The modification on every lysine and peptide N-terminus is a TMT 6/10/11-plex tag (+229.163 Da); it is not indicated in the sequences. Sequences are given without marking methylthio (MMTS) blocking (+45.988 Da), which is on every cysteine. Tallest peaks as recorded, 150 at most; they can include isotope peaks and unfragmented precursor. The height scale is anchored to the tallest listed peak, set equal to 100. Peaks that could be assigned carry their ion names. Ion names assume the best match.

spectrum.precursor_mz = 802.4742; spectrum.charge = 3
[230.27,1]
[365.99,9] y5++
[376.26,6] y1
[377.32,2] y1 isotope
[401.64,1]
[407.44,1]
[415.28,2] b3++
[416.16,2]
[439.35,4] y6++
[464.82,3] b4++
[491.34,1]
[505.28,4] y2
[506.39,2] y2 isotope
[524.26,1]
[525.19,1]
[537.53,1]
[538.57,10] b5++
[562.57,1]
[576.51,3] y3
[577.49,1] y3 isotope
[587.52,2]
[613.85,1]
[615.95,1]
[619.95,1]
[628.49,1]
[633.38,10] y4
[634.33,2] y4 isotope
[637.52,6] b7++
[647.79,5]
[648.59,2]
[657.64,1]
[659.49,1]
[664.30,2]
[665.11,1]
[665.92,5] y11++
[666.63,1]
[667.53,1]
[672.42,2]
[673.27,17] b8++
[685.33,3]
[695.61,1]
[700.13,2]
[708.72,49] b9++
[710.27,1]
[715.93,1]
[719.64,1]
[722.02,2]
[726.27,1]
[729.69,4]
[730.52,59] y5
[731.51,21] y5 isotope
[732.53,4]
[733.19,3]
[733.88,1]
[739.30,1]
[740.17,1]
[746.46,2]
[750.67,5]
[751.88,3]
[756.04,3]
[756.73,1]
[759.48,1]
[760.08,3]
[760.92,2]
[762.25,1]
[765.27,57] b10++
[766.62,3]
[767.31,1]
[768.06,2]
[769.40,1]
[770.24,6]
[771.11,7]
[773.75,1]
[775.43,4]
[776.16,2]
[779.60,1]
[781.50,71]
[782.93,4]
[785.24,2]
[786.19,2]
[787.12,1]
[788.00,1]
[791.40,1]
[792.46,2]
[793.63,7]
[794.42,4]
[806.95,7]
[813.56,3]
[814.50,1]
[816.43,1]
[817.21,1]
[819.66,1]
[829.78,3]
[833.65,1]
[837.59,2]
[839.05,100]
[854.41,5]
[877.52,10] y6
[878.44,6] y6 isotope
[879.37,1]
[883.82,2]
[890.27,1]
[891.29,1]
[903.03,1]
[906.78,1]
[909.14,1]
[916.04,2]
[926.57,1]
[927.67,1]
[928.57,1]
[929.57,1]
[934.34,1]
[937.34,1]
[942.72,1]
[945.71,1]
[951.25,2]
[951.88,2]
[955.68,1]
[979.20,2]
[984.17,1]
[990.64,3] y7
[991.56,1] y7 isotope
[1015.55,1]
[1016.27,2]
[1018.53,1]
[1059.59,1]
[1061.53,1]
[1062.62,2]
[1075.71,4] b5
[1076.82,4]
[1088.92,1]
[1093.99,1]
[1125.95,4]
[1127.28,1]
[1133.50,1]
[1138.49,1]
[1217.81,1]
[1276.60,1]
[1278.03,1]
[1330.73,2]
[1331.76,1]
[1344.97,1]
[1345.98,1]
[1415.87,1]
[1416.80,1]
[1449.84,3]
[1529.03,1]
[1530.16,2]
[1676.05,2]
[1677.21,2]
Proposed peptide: LKEVFPTAALM[Oxidation]PGAEK, probability 0.99
Mods: oxidation on M11 | Calculated mass: 2404.4008 Da | Mass error: -0.0 ppm | Share of listed intensity explained: 43% | Bond coverage: 12 of 15 | Protein: Pseudouridine-5'-phosphatase (PUDP, Q08623) | Observed mass: 2404.401 Da

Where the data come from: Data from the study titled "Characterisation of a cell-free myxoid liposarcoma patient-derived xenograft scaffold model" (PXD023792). Taxon: Homo sapiens. Decellularised scaffolds were homogenised, lysed in SDS/TEAB, reduced, alkylated (MMTS) and trypsin-digested by FASP, then TMT-labelled and analysed by LC-MS/MS on an Orbitrap Fusion. Sample conditions: material: decellularised tumour scaffold; clinical group: myxoid liposarcoma. Protease used: trypsin. How were the spectra acquired? On Orbitrap Fusion, using CID. Fragment masses are of low resolution, good to about 0.5 m/z.